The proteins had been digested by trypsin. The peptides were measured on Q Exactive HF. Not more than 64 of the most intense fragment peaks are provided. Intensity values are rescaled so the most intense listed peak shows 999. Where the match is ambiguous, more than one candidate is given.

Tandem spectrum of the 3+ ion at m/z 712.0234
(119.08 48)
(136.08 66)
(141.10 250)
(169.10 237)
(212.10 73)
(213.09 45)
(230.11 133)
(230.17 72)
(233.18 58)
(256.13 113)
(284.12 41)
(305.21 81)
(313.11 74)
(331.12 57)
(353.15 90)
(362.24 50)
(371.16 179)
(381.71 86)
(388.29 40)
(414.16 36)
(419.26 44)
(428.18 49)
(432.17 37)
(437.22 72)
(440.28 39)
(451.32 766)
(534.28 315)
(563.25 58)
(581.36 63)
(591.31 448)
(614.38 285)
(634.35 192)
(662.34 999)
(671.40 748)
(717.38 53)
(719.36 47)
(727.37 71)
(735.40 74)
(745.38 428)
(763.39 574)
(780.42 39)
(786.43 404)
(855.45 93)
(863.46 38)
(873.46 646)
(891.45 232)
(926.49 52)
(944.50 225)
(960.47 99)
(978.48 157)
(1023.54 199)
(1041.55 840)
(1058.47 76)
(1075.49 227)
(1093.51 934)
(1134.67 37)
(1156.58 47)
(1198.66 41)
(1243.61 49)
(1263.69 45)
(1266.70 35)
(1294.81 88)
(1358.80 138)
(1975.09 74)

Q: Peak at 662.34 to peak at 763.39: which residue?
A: The separation is 101.05, consistent with threonine (T) at residue mass 101.05.

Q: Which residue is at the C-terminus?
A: Lysine, written K.

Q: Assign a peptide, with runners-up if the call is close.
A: (tmtpro)-GGDGATQSDPASDGYK(tmtpro)
How sure: 99%

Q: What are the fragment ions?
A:
Y immonium 136.08
internal-PA-CO 141.10
internal-PA 169.10
internal-TQ-H2O 212.10
internal-DP 213.09
internal-TQ 230.11
internal-PAS 256.13
internal-DPA 284.12
whole tag 305.21
internal-QSD-H2O 313.11
internal-QSD 331.12
b1 362.24
internal-SDPA 371.16
b2 419.26
internal-QSDP 428.18
internal-TQSD 432.17
y1 451.32
b3 534.28
b4 591.31
y2 614.38
a5 634.35
b5 662.34
y3 671.40
a6 735.40
b6-H2O 745.38
b6 763.39
y4 786.43
y5-H2O 855.45
a7 863.46
y5 873.46
b7 891.45
y6-H2O 926.49
y6 944.50
b8-H2O 960.47
b8 978.48
y7-H2O 1023.54
y7 1041.55
b9-H2O 1075.49
b9 1093.51
y8 1156.58
y9 1243.61

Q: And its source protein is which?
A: Microtubule-associated protein 7 (Map7, F1MA82), residues 13 to 28.